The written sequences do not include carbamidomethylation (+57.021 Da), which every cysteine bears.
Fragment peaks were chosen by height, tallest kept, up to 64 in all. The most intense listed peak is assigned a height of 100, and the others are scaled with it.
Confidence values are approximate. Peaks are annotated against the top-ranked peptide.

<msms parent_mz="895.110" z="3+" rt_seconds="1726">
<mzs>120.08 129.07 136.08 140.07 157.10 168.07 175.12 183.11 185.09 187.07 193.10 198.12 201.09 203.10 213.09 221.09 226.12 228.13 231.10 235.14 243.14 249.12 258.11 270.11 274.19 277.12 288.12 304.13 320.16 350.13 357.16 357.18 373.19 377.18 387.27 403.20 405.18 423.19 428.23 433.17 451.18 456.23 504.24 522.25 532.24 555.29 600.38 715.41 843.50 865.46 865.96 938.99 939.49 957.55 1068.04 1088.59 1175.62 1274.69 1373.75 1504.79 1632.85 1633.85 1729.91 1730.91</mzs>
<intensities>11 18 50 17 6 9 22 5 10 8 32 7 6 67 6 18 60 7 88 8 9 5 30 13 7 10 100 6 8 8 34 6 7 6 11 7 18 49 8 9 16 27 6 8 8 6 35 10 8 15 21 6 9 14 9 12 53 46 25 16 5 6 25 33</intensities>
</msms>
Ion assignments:
m/z 288.12: b3
m/z 231.10: b2
m/z 203.10: a2
m/z 226.12: int PQ
m/z 1175.62: y10
m/z 136.08: immonium Y
m/z 423.19: a4
m/z 1274.69: y11
m/z 600.38: y5
m/z 357.16: int PQM
m/z 1730.91: y15 13C
m/z 193.10: int GY-CO
m/z 258.11: int GAE
m/z 456.23: int PQMV
m/z 1729.91: y15
m/z 1373.75: y12
m/z 175.12: y1
m/z 865.96: y15^2 13C
m/z 129.07: int GA
m/z 405.18: int GAEF
m/z 221.09: int GY
m/z 1504.79: y13
m/z 451.18: b4
m/z 865.46: y15^2
m/z 957.55: y8
m/z 270.11: b3-H2O
m/z 1088.59: y9
m/z 387.27: y3
m/z 120.08: immonium F
m/z 715.41: y6
m/z 277.12: int EF
m/z 243.14: int NK
m/z 939.49: y16^2 13C
m/z 433.17: b4-H2O
m/z 350.13: int EGY
m/z 187.07: int EG
m/z 843.50: y7
m/z 320.16: int GYV
m/z 532.24: b5-H2O
m/z 198.12: int PQ-CO
m/z 274.19: y2
m/z 228.13: int VGA
m/z 373.19: int FPQ
m/z 201.09: int AE
m/z 377.18: int GYVG
m/z 357.18: int VGAE
m/z 1633.85: y14 13C
m/z 938.99: y16^2
m/z 555.29: int PQMVV
m/z 213.09: b2-H2O
m/z 157.10: int VG
m/z 249.12: int EF-CO
m/z 1632.85: y14
Match: TEGYVGAEFPQMVVSMNKDNVIVR
Confidence: almost certain, 99%
Calculated monoisotopic mass: 2682.3146 Da
Bonds covered: 18 of 23
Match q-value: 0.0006

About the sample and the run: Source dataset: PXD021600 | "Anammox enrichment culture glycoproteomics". Species listed for the study: Candidatus Kuenenia stuttgartensis and Candidatus Brocadia sapporoensis. Recorded for this sample: material: enrichment culture biomass. Proteins were cut into peptides with trypsin. MS2 spectra: HCD, acquired on Q Exactive.